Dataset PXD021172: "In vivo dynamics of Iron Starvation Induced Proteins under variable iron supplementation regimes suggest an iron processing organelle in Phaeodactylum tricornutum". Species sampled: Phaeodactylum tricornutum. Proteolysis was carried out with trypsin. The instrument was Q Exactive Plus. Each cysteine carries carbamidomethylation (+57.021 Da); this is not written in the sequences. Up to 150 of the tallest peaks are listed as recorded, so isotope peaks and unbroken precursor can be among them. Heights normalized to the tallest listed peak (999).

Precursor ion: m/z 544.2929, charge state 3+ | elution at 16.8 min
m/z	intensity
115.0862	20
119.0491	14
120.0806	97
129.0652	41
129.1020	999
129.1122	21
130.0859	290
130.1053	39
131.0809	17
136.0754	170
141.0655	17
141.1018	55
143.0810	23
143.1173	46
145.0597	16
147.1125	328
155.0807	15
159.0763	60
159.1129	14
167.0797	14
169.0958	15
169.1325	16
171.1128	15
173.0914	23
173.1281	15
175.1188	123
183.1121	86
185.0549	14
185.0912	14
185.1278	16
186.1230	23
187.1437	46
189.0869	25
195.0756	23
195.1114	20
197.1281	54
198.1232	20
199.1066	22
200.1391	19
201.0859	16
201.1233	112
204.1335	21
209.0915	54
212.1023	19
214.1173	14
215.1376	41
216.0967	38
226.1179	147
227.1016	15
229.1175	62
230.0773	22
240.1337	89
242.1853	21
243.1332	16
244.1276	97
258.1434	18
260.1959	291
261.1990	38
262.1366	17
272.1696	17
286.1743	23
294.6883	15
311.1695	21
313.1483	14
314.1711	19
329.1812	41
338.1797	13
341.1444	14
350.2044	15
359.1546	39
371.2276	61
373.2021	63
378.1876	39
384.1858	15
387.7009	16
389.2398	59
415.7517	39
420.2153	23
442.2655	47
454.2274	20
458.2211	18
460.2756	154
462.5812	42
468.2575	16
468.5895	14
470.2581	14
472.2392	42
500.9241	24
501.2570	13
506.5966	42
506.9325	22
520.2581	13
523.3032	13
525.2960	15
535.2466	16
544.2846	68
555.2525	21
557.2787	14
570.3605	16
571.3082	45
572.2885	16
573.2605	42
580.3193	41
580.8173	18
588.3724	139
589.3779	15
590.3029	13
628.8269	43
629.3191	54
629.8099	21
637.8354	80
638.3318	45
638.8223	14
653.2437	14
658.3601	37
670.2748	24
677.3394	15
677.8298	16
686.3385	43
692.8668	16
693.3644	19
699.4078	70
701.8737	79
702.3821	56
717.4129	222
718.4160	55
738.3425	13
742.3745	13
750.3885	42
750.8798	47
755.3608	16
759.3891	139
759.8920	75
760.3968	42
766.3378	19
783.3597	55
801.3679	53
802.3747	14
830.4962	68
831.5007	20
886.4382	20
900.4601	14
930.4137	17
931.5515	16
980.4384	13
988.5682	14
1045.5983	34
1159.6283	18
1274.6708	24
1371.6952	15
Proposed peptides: {"IDKDNGGTIEKAELK": 0.99}
Intensity explained: 71% | Protein's organism: Phaeodactylum tricornutum | Order not fixed by the main ion series: none
Labelled peaks:
- 129.1020: y1-H2O
- 147.1125: y1
- 260.1959: y2
- 130.0859: y1-NH3
- 717.4129: y6
- 460.2756: y4
- 588.3724: y5
- 759.3891: y14++
- 201.1233: a2
- 244.1276: DK internal
- 240.1337: EK-H2O internal
- 637.8354: y12++
- 701.8737: y13++
- 759.8920: y14++ 13C
- 699.4078: y6-H2O
- 830.4962: y7
- 229.1175: b2
- 371.2276: y3-H2O
- 159.0763: GT internal
- 389.2398: y3
- 783.3597: b8-H2O
- 718.4160: y6 13C
- 197.1281: TI-H2O internal
- 629.3191: y12-NH3++
- 801.3679: b8
- 750.8798: y14-NH3++
- 442.2655: y4-H2O
- 187.1437: TI-CO internal
- 571.3082: y11-H2O++
- 638.3318: y12++ 13C
- 628.8269: y12-H2O++
- 686.3385: b13++
- 472.2392: b4
- 750.3885: y14-H2O++
- 760.3968: y14++ 13C2
- 506.5966: y14+++
- 215.1376: TI internal
- 329.1812: EKA internal
- 580.3193: y11++
- 130.1053: y1-H2O 13C
- 415.7517: y7++
- 359.1546: DKD internal
- 216.0967: GGT internal
- 261.1990: y2 13C
- 1045.5983: y10
- 173.0914: AE-CO internal
- 286.1743: y5-NH3++
- 506.9325: y14+++ 13C
- 230.0773: DN internal
- 311.1695: EKA-H2O internal
- 242.1853: y2-H2O
- 831.5007: y7 13C
- 454.2274: b4-H2O
- 693.3644: y13-NH3++
- 200.1391: KA internal
- 314.1711: AEL internal
- 458.2211: EKAE internal
- 1159.6283: y11
- 258.1434: EK internal
- 580.8173: y11++ 13C
- 141.0655: GT-H2O internal
- 131.0809: GT-CO internal
- 677.8298: b13-NH3++
- 692.8668: y13-H2O++
- 570.3605: y5-H2O
- 201.0859: AE internal
- 931.5515: y8
- 243.1332: IE internal
- 468.2575: y13+++
- 677.3394: b13-H2O++
- 589.3779: y5 13C
- 294.6883: y5++
- 350.2044: y6-H2O++
- 468.5895: y13+++ 13C
- 313.1483: b6-H2O++
- 802.3747: b8 13C
- 988.5682: y9
- 523.3032: y10++